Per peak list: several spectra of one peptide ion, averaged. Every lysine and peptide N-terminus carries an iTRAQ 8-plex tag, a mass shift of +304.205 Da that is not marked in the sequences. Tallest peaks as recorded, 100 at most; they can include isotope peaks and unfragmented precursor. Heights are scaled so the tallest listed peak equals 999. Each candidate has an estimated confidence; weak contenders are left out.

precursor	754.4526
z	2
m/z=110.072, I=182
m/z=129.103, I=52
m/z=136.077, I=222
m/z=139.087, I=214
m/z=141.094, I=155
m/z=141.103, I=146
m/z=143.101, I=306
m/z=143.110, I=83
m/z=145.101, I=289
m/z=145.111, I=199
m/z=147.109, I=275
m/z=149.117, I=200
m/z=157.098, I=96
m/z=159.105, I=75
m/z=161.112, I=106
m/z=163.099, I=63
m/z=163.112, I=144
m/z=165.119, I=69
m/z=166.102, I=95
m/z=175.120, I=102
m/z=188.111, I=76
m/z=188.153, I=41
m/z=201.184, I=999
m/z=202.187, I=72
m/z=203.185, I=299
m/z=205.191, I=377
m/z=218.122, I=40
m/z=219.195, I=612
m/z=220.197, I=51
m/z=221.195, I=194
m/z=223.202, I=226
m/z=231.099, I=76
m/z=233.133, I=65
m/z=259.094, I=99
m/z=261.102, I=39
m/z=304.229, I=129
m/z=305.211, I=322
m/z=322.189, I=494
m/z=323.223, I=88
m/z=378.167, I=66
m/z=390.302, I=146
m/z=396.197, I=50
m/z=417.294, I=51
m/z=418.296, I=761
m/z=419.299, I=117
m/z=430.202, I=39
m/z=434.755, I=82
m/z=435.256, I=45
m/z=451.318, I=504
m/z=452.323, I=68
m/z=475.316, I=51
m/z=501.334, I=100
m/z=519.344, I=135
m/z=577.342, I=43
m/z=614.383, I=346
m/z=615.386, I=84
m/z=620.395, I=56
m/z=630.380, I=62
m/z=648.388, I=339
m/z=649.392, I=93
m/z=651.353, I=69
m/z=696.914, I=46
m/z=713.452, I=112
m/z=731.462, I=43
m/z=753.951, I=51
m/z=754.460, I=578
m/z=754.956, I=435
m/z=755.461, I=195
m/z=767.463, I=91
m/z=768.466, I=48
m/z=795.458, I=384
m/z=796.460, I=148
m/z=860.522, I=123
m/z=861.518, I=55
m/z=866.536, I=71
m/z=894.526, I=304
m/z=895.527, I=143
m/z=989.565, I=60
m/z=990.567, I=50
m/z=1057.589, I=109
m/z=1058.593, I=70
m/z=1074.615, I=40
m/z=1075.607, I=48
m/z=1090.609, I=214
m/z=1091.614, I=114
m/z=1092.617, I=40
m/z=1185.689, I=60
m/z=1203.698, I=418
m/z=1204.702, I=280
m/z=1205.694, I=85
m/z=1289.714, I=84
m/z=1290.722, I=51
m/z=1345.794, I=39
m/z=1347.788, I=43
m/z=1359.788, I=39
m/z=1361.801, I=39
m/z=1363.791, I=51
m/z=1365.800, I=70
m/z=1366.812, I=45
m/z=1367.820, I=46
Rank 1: LTEFVYK, firm
Modified residues: only the fixed ones
Calculated monoisotopic mass: 1506.8907 Da
Matched intensity: 43%
Bond coverage: 6 of 6
From protein: NADP-dependent malic enzyme (maeB, P76558)
Explained peaks: 136.077 = immonium Y | 305.211 = intact tag | 378.167 = internal TEF | 390.302 = a1+ | 418.296 = b1+ | 419.299 = b1+ 13C | 451.318 = y1+ | 452.323 = y1+ 13C | 501.334 = b2-H2O+ | 519.344 = b2+ | 614.383 = y2+ | 615.386 = y2+ 13C | 620.395 = a3+ | 630.380 = b3-H2O+ | 648.388 = b3+ | 649.392 = b3+ 13C | 713.452 = y3+ | 754.460 = parent++ | 754.956 = parent++ 13C | 755.461 = parent++ 13C2 | 767.463 = a4+ | 768.466 = a4+ 13C | 795.458 = b4+ | 796.460 = b4+ 13C | 860.522 = y4+ | 861.518 = y4+ 13C | 866.536 = a5+ | 894.526 = b5+ | 895.527 = b5+ 13C | 989.565 = y5+ | 990.567 = y5+ 13C | 1057.589 = b6+ | 1058.593 = b6+ 13C | 1090.609 = y6+ | 1091.614 = y6+ 13C | 1092.617 = y6+ 13C2

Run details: The material is from Escherichia coli. Fragmented using HCD.